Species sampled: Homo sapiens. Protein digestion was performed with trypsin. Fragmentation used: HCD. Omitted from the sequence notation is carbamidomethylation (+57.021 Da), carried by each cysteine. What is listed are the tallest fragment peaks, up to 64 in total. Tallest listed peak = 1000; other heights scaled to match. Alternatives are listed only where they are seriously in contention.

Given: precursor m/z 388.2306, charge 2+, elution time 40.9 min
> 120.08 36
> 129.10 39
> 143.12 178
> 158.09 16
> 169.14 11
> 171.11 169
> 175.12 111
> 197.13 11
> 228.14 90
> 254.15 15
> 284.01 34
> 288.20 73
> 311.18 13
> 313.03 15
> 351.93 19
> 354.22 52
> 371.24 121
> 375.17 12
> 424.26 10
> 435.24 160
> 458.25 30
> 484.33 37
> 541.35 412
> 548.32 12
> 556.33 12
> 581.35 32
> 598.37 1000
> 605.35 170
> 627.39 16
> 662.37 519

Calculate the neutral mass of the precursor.
With 1.00728 as the proton mass, (m/z − 1.00728) × 2 = 774.447 Da.

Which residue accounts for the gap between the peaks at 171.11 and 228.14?
For a gap of 57.03, the match is glycine (G), with residue mass 57.02.

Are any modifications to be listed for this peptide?
Modified: yes (oxidation on M5).

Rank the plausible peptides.
LGGIM(ox)LR
Posterior probability: 0.99

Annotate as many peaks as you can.
143.12	a2
158.09	y1-NH3
171.11	b2
175.12	y1
228.14	b3
288.20	y2
371.24	y3-CH4SO
375.17	int GGIM(ox)
424.26	b5-CH4SO
435.24	y3
484.33	y4-CH4SO
541.35	y5-CH4SO
548.32	y4
598.37	y6-CH4SO
605.35	y5
662.37	y6

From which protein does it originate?
Glucocorticoid modulatory element-binding protein 1 (GMEB1, Q9Y692), residues 151 to 157.

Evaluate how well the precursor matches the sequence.
Referenced to the computed m/z of 388.2284, the error is +5.7 ppm.

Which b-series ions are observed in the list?
b2 and b3.